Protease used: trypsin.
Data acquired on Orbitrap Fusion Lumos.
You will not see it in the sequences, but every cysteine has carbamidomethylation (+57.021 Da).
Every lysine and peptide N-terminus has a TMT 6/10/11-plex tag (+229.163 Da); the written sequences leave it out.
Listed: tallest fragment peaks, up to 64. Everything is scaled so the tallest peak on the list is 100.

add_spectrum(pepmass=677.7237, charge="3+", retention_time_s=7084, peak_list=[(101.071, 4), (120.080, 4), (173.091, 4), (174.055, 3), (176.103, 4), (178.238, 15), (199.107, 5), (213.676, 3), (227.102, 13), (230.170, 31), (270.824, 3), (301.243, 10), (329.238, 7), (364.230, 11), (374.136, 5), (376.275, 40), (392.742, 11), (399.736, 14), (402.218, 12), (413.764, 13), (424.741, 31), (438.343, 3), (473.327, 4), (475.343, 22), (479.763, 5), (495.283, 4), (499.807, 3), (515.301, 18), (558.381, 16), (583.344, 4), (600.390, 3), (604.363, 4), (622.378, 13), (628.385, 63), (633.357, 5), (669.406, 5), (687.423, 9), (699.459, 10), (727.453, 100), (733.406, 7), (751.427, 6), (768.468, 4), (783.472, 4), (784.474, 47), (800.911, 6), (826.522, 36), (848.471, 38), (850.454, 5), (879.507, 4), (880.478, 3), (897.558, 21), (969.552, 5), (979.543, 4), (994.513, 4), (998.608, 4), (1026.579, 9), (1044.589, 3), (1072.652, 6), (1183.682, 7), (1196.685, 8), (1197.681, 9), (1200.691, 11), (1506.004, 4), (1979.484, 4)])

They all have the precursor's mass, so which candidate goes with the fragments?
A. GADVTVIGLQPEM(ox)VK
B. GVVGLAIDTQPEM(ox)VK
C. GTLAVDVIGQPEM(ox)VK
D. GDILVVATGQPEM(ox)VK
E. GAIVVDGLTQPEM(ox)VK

The answer is GDILVVATGQPEM(ox)VK, option D.

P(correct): 99%
Peak labels:
mz,ion
101.071,imm Q
173.091,internal AT
199.107,internal PE-CO
227.102,internal PE
230.170,intact tag
374.136,internal PEM(ox)
376.275,y1+
392.742,y5-CH4SO++
402.218,b2+
424.741,y5++
475.343,y2+
479.763,y6-H2O++
515.301,b3+
558.381,y3-CH4SO+
600.390,a4+
622.378,y3+
628.385,b4+
687.423,y4-CH4SO+
699.459,a5+
727.453,b5+
733.406,y4-H2O+
751.427,y4+
784.474,y5-CH4SO+
826.522,b6+
848.471,y5+
897.558,b7+
969.552,y7-CH4SO+
998.608,b8+
1183.682,b10+
Likely co-fragmented peptide: VFQEFVK, charge 2, m/z 677.91; its peaks: b3+ 604.363, y5+ 879.507, b5+ 880.478, b6+ 979.543, y6+ 1026.579